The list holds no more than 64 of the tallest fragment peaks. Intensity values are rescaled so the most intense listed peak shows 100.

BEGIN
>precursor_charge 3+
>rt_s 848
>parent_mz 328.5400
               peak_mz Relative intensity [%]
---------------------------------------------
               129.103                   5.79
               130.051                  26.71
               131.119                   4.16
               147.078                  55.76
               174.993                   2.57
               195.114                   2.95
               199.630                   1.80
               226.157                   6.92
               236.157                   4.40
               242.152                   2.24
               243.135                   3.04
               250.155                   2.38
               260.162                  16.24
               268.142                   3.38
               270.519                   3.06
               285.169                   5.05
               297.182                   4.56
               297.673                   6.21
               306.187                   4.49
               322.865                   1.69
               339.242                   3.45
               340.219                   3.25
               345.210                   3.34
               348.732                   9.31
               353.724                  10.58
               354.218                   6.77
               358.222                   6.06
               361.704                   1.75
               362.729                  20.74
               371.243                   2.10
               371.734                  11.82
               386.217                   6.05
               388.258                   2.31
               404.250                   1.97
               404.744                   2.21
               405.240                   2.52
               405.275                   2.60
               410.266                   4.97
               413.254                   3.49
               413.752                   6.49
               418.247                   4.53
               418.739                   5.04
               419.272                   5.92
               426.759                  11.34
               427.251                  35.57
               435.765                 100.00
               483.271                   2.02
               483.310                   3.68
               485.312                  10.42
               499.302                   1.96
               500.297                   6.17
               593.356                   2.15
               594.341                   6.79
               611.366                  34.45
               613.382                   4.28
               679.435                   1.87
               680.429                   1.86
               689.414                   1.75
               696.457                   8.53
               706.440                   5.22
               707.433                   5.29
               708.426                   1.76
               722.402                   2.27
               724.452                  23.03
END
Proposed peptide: IQRTPKIQ
How sure: very strong
Molecular formula: C43H78N14O12
Monoisotopic mass: 982.5924 Da
Explained intensity: 71%
Bonds covered: 7 of 7
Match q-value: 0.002
From protein: Beta-2-microglobulin (B2M, P61769)
Protein's organism: Homo sapiens
Neutral mass: 982.598 Da
Residues the ladder does not order: none
Peak identities: [(130.051, "y1-NH3"), (147.078, "y1"), (199.630, "b3++"), (226.157, "int PK"), (242.152, "b2"), (243.135, "y2-NH3"), (250.155, "b4++"), (260.162, "y2"), (285.169, "y5-NH3++"), (322.865, "p-NH3+++"), (339.242, "int PKI"), (353.724, "b6-H2O++"), (354.218, "b6-NH3++"), (362.729, "b6++"), (371.734, "y6++"), (386.217, "int QRT"), (388.258, "y3"), (410.266, "b7-H2O++"), (419.272, "b7++"), (426.759, "y7-H2O++"), (427.251, "y7-NH3++"), (435.765, "y7++"), (483.271, "int QRTP"), (483.310, "int RTPK"), (485.312, "y4"), (499.302, "b4"), (696.457, "a6"), (706.440, "b6-H2O"), (724.452, "b6")]

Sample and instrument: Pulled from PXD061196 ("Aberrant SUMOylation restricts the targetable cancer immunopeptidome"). Taxonomy: Homo sapiens. The study asks how aberrant SUMOylation shapes the HLA class-I immunopeptidome of lymphoma and other cancer cells. A panel of lymphoma cell lines was profiled by HLA-I ligandomics, and selected lines were treated with the SUMOylation inhibitor subasumstat (TAK-981), IFN-gamma or both. This deposit holds a single HLA class-I ligand run from one untreated panel cell line. Sample details: strain: Karpas-1106P; material: cells (cell line); health: primary mediastinal large B-cell lymphoma; extract: HLA class-I bound peptides (W6/32 immunopurification). Data were acquired on peptides that had not been treated with a protease. Fragmentation by HCD; spectra measured on Q Exactive.